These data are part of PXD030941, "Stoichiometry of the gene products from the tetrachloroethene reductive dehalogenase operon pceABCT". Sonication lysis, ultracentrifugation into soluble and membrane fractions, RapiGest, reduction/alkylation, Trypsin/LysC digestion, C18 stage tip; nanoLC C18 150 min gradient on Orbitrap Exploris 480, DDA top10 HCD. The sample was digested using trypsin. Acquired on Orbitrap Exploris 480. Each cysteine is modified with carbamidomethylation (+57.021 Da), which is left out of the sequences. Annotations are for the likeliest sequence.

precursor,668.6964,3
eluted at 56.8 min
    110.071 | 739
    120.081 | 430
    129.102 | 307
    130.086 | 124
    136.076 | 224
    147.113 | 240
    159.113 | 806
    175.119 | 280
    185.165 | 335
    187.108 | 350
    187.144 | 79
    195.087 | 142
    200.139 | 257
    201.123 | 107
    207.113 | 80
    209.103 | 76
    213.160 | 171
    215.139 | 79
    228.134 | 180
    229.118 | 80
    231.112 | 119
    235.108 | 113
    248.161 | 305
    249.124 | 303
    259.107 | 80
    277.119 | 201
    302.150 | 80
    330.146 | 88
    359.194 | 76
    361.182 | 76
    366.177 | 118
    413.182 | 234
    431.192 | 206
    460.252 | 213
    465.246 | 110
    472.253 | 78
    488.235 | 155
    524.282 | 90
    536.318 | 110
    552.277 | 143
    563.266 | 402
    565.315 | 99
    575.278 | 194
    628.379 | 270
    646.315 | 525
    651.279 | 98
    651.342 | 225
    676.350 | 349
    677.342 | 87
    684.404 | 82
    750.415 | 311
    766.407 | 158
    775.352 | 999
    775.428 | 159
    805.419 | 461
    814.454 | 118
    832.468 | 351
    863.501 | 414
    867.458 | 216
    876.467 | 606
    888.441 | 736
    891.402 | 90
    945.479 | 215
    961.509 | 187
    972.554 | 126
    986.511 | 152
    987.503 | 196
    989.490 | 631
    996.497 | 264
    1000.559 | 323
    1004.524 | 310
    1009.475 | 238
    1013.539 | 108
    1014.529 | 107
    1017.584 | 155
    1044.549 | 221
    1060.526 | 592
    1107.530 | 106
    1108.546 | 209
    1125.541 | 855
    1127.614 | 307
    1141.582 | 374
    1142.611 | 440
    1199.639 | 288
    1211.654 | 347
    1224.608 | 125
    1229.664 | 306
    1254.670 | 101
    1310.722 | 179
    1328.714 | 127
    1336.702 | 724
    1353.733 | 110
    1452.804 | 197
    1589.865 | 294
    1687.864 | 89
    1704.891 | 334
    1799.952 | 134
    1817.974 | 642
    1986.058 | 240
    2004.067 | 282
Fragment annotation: {"147.113": "y1 +K", "248.161": "y2 +T", "563.266": "y5 +GEE", "676.350": "y6 +I", "876.467": "y8 +TV", "1004.524": "y9 +Q", "1141.582": "y10 +H", "1254.670": "y11 +L", "1353.733": "y12 +V", "1452.804": "y13 +V", "1589.865": "y14 +H", "1704.891": "y15 +D", "1817.974": "y16 +L", "187.108": "b2 +SV", "552.277": "b5 +LDH", "651.342": "b6 +V", "750.415": "b7 +V", "863.501": "b8 +L", "1000.559": "b9 +H", "1229.664": "b11 +QT", "129.102": "y1-H2O", "130.086": "y1-NH3", "359.194": "y3-H2O", "488.235": "y4-H2O", "986.511": "y9-H2O", "987.503": "y9-NH3", "1336.702": "y12-NH3", "1687.864": "y15-NH3", "1799.952": "y16-H2O", "1211.654": "b11-H2O", "1310.722": "b12-H2O", "159.113": "a2", "524.282": "a5", "2004.067": "p", "185.165": "int(VL-CO)", "201.123": "int(TV)", "213.160": "int(VL)", "229.118": "int(LD)", "366.177": "int(LDH)", "465.246": "int(VLDH)", "110.071": "Imm-H"}
Peptide matches:
- SVLDHVVLHQTVIGEETK - 99%
Theoretical neutral mass: 2003.0688 Da | Intensity explained: 46% | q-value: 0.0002 | Neutral mass: 2003.067 Da | Specificity: one end was not made by the enzyme